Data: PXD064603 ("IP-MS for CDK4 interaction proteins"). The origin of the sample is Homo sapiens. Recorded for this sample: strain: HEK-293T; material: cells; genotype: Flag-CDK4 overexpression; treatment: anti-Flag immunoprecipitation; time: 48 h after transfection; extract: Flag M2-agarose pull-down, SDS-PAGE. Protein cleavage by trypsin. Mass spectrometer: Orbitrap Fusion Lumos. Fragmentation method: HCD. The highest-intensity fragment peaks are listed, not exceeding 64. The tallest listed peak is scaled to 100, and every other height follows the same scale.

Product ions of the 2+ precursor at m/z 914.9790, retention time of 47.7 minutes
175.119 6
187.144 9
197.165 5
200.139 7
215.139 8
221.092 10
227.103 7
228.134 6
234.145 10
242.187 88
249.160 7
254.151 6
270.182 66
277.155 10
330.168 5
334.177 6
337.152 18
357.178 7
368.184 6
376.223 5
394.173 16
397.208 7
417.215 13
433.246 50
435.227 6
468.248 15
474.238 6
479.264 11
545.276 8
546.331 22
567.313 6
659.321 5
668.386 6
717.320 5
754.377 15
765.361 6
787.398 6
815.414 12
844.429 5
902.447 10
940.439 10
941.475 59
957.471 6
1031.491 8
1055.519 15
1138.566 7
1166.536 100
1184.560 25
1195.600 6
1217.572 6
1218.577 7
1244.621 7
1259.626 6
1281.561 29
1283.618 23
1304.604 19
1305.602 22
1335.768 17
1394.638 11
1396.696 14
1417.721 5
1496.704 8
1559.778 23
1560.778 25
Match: [Carbamidomethyl]-LVYLVENPGGYVAYSK
Match confidence: 70%
Lower-ranked matches: none
Precursor neutral mass: 1827.943 Da
Labelled peaks:
m/z 242.187: a2
m/z 270.182: b2
m/z 941.475: y9
m/z 433.246: b3
m/z 1184.560: y11
m/z 1560.778: y14 iso1
m/z 1283.618: y12
m/z 1559.778: y14
m/z 546.331: b4
m/z 1055.519: y10
m/z 468.248: y4
m/z 277.155: YL internal
m/z 234.145: y2
m/z 221.092: GY internal
m/z 545.276: PGGYVA internal
m/z 397.208: y3
m/z 249.160: YL-CO internal
m/z 474.238: PGGYV internal
m/z 567.313: y5
m/z 334.177: YVA internal
m/z 787.398: y7
m/z 376.223: VYL internal
m/z 844.429: y8